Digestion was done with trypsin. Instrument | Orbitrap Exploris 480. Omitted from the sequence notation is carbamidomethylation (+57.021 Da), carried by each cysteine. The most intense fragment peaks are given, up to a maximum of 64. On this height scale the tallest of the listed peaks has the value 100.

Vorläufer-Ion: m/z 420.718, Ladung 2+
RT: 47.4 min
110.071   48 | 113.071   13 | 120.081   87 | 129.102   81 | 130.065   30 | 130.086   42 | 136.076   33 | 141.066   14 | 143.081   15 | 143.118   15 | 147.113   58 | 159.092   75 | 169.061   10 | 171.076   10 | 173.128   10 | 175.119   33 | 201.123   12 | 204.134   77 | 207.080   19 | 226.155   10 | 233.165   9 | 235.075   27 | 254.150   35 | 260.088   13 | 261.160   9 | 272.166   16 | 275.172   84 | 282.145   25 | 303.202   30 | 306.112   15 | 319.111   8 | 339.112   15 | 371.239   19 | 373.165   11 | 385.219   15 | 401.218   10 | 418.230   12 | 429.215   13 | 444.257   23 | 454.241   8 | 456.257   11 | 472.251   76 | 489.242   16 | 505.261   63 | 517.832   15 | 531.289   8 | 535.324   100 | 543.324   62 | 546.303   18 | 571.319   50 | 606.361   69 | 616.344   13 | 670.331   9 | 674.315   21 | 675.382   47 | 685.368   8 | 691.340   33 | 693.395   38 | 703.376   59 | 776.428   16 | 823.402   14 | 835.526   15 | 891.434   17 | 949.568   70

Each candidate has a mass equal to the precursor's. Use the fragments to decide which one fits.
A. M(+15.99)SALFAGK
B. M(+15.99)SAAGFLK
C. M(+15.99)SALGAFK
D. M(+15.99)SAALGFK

Candidate A, M(+15.99)SALFAGK.

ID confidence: 0.99
Marked peaks:
147.11	y(1)
204.13	y(2)
275.17	y(3)
535.32	y(5)
606.36	y(6)
693.40	y(7)
235.08	b(2)
306.11	b(3)
129.10	y(1)-18
130.09	y(1)-17
675.38	y(7)-18
171.08	b(2)-64
207.08	a(2)
120.08	imm F